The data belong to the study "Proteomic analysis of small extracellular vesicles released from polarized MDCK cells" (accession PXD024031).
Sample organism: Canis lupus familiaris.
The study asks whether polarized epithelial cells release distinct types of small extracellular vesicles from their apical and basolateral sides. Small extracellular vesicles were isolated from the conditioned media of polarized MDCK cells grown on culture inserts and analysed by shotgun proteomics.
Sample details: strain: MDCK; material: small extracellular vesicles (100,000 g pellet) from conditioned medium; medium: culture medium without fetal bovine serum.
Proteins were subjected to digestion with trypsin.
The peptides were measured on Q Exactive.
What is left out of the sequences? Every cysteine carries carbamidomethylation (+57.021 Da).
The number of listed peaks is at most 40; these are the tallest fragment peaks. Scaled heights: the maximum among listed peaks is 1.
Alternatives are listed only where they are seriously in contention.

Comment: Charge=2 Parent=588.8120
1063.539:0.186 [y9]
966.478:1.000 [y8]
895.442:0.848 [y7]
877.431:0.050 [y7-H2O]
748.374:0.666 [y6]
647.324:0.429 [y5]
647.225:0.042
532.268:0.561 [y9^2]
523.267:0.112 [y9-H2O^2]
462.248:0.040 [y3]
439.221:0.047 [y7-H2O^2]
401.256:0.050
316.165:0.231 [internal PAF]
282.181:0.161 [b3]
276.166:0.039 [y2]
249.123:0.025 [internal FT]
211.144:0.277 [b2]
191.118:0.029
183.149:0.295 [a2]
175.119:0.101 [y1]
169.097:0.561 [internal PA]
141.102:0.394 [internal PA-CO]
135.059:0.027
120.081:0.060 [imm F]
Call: LPAFTGQWTR
Probability correct: 0.99
Also possible: -
Modifications: none
Monoisotopic mass: 1175.6087 Da
Precursor mass error: +0.6 ppm
Cleavages seen: 8 of 9
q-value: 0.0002
Neutral mass: 1175.609 Da